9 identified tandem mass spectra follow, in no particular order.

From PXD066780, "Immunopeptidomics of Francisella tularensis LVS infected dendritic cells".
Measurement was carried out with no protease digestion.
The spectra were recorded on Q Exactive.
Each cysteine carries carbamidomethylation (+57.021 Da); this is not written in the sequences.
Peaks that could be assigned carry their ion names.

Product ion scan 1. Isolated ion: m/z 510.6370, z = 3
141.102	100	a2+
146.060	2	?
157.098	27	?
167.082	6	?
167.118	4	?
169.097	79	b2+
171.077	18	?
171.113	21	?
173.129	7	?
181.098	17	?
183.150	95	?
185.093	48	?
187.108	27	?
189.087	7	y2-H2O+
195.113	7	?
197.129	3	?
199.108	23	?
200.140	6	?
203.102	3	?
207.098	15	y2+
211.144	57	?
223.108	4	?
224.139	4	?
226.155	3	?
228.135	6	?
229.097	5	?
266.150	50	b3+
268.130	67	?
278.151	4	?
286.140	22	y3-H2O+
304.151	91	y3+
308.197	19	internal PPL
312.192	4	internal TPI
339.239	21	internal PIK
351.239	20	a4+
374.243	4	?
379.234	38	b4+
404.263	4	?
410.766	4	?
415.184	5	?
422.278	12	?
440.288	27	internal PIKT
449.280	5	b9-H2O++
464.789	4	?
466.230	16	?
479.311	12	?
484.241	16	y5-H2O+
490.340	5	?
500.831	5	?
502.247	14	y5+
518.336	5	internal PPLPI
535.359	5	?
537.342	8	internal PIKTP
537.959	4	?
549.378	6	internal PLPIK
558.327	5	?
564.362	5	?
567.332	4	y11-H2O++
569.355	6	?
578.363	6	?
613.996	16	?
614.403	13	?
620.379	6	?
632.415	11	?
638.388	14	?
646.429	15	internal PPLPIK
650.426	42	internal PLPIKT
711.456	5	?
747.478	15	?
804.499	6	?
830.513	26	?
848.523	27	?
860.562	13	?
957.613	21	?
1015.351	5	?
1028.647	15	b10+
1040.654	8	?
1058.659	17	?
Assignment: APPLPIKTPIPTPST
Match probability: 0.90
Lower-ranked matches: -
Modifications: none
Precursor mass error: +1.8 ppm

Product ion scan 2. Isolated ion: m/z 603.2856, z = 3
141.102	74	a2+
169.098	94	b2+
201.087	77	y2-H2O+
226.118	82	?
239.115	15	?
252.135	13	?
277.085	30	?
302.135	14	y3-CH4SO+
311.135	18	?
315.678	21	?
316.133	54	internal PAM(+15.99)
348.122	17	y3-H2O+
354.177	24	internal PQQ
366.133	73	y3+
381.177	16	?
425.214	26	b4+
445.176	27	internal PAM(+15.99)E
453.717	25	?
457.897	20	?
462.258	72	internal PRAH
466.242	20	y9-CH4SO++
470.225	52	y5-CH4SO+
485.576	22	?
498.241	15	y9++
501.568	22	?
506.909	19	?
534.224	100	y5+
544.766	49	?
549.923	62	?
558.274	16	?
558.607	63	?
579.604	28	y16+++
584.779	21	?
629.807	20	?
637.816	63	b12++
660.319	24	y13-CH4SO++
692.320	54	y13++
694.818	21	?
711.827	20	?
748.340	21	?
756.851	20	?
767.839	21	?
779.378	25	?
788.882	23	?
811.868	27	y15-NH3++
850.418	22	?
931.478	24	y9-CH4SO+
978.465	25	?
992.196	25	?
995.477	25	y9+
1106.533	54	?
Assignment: APQQATSEPRAHPAM(+15.99)EA
Match probability: 0.90
Lower-ranked matches: -
Modifications: oxidation on M15
Precursor mass error: +1.7 ppm

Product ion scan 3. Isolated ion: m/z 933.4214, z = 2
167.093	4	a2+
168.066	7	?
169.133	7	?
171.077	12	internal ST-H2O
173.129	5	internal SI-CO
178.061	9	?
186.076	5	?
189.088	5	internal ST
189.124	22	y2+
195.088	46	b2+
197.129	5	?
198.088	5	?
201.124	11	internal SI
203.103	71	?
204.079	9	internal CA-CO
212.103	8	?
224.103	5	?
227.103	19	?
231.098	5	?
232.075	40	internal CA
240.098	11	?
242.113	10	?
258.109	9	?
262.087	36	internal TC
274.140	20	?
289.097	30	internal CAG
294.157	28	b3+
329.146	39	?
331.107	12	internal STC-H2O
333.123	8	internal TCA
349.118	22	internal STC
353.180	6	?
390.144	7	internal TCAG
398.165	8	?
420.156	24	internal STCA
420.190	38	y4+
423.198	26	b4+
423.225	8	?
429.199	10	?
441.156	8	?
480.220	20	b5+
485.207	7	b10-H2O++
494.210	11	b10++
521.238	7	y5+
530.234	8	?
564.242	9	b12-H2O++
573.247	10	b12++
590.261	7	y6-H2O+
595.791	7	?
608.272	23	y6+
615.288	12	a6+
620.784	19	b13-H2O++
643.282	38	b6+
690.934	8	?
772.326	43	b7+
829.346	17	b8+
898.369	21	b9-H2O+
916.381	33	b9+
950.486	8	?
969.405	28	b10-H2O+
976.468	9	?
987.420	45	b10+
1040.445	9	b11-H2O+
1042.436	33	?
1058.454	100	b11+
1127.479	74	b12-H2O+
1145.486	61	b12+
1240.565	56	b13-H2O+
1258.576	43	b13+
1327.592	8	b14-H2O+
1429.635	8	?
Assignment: GHVEGYEGSAASISTCAGL
Match probability: 0.99
Lower-ranked matches: -
Modifications: only the fixed ones
Precursor mass error: +1.1 ppm

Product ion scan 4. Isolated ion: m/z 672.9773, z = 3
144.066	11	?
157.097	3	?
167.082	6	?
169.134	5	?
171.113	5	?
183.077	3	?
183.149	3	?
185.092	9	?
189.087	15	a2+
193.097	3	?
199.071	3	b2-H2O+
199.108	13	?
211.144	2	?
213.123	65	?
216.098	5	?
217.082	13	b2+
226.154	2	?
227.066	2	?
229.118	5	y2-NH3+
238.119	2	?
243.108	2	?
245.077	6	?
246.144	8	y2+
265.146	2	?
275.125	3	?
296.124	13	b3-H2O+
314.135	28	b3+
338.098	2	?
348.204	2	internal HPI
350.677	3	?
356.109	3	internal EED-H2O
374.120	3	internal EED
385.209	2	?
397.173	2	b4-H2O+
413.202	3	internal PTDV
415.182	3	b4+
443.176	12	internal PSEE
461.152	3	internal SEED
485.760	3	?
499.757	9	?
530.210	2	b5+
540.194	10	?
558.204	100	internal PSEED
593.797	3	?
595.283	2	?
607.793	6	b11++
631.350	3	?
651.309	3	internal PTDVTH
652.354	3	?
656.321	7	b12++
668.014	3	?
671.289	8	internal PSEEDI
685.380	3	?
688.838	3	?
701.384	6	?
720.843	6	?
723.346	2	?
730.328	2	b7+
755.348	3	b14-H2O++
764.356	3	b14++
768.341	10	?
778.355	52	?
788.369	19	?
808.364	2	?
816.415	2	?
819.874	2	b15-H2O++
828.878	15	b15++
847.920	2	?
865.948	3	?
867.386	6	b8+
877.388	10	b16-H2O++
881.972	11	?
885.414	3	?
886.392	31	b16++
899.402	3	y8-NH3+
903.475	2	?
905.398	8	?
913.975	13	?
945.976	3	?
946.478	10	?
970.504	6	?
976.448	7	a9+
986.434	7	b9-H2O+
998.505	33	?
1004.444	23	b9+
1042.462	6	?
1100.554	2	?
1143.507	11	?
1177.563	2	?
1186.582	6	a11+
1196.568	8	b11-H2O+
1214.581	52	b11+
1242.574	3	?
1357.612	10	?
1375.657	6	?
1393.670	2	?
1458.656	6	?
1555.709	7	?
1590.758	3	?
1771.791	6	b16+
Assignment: DTPTDVTHHPIPSEEDIN
Match probability: 0.99
Lower-ranked matches: -
Modifications: none
Precursor mass error: +1.4 ppm

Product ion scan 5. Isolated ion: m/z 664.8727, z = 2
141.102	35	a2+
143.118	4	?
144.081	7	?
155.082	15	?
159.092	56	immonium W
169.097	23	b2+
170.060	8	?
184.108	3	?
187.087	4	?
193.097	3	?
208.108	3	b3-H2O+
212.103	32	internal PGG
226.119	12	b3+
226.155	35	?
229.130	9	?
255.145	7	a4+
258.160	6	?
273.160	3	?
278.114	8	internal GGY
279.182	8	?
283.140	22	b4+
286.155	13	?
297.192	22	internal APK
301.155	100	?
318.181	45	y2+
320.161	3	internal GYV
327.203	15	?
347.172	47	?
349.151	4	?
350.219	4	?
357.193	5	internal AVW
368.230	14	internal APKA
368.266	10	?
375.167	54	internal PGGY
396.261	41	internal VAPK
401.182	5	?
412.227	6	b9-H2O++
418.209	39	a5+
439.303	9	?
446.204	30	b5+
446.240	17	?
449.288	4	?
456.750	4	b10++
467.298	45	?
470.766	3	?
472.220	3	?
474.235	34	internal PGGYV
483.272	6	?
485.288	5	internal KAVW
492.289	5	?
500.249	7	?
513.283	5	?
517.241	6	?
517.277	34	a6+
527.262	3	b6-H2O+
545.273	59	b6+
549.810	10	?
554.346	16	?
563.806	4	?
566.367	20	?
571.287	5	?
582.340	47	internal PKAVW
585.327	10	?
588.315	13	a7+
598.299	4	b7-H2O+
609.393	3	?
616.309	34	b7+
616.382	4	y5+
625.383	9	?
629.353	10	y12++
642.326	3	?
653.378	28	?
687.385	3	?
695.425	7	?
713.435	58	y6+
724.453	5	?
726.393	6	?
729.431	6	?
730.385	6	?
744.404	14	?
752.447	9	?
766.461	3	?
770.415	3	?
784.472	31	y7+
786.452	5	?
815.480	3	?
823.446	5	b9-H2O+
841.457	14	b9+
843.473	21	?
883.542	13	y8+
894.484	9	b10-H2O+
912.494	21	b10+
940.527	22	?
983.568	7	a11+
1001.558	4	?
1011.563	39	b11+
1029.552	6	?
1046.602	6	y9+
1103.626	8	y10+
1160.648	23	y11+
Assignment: APGGYVAPKAVWL
Match probability: 0.99
Lower-ranked matches: -
Modifications: none
Precursor mass error: +1.5 ppm

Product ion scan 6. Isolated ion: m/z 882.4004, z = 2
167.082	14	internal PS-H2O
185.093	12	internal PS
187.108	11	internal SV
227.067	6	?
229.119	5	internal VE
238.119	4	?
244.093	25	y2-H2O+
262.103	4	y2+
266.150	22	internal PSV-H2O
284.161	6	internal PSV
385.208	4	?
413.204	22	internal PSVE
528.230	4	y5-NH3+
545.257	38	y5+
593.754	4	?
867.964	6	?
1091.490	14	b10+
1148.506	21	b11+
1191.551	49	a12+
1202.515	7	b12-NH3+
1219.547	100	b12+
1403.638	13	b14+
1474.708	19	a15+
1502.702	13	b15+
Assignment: TNNQDFRGSAGAPSVEN
Match probability: 0.90
Lower-ranked matches: -
Modifications: none
Precursor mass error: -0.5 ppm

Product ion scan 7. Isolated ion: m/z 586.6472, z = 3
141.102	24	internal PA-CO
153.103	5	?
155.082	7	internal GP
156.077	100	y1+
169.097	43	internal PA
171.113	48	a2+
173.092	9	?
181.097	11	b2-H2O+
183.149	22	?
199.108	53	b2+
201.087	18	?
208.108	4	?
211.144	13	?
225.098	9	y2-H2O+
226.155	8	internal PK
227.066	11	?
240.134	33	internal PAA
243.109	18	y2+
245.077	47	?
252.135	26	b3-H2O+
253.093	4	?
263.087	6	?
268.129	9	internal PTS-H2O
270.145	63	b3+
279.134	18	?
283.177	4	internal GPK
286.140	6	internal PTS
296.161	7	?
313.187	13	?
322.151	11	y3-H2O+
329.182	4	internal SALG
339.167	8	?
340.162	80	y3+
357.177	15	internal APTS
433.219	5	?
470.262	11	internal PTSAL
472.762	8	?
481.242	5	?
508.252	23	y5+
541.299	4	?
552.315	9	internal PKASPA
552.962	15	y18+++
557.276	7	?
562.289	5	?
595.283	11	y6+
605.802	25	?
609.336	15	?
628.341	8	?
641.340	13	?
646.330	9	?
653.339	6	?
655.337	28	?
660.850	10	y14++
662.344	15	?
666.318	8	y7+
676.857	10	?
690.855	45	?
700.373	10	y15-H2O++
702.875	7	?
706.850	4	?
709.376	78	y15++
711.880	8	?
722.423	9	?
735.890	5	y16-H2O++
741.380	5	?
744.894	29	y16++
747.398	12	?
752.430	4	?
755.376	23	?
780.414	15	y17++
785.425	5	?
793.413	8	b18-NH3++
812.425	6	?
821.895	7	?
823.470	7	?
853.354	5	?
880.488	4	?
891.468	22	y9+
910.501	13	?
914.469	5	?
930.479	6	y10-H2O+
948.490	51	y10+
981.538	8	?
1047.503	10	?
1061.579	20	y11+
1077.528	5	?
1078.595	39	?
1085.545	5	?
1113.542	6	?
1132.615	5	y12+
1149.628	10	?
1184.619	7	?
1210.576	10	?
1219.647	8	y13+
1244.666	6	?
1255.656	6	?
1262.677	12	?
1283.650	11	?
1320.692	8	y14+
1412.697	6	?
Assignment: TPAAPTSALGPKASPAPSH
Match probability: 0.99
Lower-ranked matches: -
Modifications: none
Precursor mass error: +5.1 ppm

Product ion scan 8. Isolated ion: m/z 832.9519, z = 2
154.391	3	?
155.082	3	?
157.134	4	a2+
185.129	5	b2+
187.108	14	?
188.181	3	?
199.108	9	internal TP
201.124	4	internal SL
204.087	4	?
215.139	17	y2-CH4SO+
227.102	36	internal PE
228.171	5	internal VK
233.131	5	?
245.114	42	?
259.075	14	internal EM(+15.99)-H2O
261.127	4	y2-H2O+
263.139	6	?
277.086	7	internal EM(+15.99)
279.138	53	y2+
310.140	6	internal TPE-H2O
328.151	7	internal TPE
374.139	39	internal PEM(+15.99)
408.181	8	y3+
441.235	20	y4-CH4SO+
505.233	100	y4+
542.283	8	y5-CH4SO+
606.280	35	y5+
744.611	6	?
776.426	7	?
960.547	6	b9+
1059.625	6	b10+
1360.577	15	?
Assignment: AIVKYNASLVTPEM(+15.99)L
Match probability: 0.90
Lower-ranked matches: -
Modifications: oxidation on M14
Precursor mass error: +2.3 ppm

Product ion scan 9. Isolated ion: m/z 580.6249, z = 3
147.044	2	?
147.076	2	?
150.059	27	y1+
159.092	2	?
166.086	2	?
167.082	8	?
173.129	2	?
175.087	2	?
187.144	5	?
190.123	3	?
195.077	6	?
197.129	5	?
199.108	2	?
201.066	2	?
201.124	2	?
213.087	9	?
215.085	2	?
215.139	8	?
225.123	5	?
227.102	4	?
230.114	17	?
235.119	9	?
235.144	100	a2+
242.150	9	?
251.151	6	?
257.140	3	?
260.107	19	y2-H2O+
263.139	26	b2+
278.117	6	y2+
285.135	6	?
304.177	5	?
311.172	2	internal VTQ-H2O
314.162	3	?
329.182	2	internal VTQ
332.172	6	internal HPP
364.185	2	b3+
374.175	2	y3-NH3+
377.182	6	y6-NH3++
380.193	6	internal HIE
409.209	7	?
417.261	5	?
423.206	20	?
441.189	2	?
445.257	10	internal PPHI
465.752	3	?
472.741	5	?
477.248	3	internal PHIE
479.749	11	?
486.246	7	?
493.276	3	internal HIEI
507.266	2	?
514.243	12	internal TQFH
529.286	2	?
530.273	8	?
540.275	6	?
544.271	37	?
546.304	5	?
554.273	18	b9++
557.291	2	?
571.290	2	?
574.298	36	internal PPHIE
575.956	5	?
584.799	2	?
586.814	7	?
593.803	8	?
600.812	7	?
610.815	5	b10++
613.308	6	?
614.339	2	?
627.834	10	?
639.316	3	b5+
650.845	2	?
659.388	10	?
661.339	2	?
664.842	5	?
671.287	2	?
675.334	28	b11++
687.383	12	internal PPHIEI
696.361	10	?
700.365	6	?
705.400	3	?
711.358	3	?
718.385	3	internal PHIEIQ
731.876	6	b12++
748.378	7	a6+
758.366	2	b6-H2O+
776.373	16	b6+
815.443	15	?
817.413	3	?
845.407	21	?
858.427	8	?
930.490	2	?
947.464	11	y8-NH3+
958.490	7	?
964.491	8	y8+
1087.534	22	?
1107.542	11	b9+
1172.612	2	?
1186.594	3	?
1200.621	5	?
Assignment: YVTQFHPPHIEIQM
Match probability: 0.99
Lower-ranked matches: -
Modifications: none
Precursor mass error: +1.6 ppm